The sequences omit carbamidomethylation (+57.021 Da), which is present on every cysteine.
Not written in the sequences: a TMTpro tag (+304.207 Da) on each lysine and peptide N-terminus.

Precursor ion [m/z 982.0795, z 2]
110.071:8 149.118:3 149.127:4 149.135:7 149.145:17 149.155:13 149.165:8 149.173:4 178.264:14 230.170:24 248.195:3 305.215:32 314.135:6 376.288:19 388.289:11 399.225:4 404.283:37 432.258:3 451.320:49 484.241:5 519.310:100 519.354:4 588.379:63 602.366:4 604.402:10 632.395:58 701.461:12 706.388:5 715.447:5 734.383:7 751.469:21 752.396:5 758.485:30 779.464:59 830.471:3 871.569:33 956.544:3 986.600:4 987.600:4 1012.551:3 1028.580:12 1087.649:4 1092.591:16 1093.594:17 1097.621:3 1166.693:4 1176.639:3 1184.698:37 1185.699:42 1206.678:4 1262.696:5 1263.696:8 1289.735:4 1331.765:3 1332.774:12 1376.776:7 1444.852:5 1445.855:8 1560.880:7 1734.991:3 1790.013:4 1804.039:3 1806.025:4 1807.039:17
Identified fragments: [(451.320, "y1"), (588.379, "y2"), (701.461, "y3"), (758.485, "y4"), (871.569, "y5"), (986.600, "y6"), (1087.649, "y7"), (1184.698, "y8"), (1331.765, "y9"), (1444.852, "y10"), (404.283, "b1"), (519.310, "b2"), (632.395, "b3"), (779.464, "b4"), (1092.591, "b7"), (1262.696, "b9"), (1166.693, "y8-H2O"), (376.288, "a1"), (604.402, "a3"), (751.469, "a4"), (314.135, "internal PTD"), (399.225, "internal DIGL"), (484.241, "internal PTDIG"), (110.071, "imm H"), (305.215, "cleaved tag"), (987.600, "y6 isotope"), (1093.594, "b7 isotope"), (1185.699, "y8 isotope"), (1445.855, "y10 isotope")]
Potential peptides:
#1 VDLFPTDIGLHK | 99%
PTMs: only the fixed ones | Formula: C79[13C]14H149N17[15N]4O24 | Calculated monoisotopic mass: 1962.1435 Da | Mass error: +0.5 ppm | Bonds covered: 11 of 11 | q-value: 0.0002 | From protein: Protein-glutamine gamma-glutamyltransferase 2 (Tgm2, P21981) | Location: 651-662 | Taxon: Mus musculus | Stretches of unproven order: none

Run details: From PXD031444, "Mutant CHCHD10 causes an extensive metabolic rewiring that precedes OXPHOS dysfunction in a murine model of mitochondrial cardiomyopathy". The biological material was derived from Mus musculus. The sample: material: heart. enzyme=trypsin. Spectra from Orbitrap Fusion Lumos, fragmentation method HCD.